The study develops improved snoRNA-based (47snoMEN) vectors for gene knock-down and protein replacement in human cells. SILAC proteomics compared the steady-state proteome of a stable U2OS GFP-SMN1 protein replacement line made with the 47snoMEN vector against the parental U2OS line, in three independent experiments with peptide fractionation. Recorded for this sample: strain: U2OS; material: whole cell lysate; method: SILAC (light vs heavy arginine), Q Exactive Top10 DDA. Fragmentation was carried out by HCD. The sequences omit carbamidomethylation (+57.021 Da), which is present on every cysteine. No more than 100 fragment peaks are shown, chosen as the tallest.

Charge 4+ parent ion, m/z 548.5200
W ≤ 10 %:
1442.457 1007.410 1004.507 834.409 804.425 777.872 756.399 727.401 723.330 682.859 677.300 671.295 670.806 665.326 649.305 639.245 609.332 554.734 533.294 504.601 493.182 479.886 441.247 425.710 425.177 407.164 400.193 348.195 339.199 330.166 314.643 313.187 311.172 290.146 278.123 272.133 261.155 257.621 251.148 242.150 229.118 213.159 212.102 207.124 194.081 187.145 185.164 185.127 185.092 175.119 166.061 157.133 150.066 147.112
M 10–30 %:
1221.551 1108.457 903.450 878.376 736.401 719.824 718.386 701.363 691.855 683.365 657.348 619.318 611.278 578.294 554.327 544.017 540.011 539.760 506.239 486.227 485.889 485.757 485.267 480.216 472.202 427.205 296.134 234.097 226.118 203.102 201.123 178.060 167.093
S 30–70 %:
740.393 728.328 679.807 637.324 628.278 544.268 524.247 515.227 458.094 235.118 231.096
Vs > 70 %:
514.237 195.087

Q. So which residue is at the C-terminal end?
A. Aspartate, i.e. D.

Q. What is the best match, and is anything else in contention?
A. GHTEVIVPHLTESYNSHRD
P(correct): 99%
Competing matches: nothing close

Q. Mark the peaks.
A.
  290.146 y2
  427.205 y3
  514.237 y4
  257.621 y4^2
  628.278 y5
  314.643 y5^2
  878.376 y7
  1007.410 y8
  1108.457 y9
  554.734 y9^2
  1221.551 y10
  611.278 y10^2
  679.807 y11^2
  728.328 y12^2
  485.889 y12^3
  777.872 y13^2
  834.409 y14^2
  195.087 b2
  296.134 b3
  425.177 b4
  524.247 b5
  637.324 b6
  736.401 b7
  485.757 b9^2
  657.348 b12^2
  272.133 y2-H2O
  670.806 y11-H2O^2
  671.295 y11-NH3^2
  719.824 y12-NH3^2
  278.123 b3-H2O
  407.164 b4-H2O
  506.239 b5-H2O
  619.318 b6-H2O
  718.386 b7-H2O
  533.294 b10-H2O^2
  691.855 b13-H2O^2
  167.093 a2
  609.332 a6
  544.017 prec-H2O^4
  544.268 prec-NH3^4
  185.164 int. VI-CO
  201.123 int. EV-CO
  203.102 int. TE-CO
  207.124 int. PH-CO
  213.159 int. VI
  229.118 int. EV
  231.096 int. TE
  235.118 int. PH
  251.148 int. HL
  330.166 int. TEV
  578.294 int. PHLTE
  665.326 int. PHLTES
  486.227 y12^3 iso1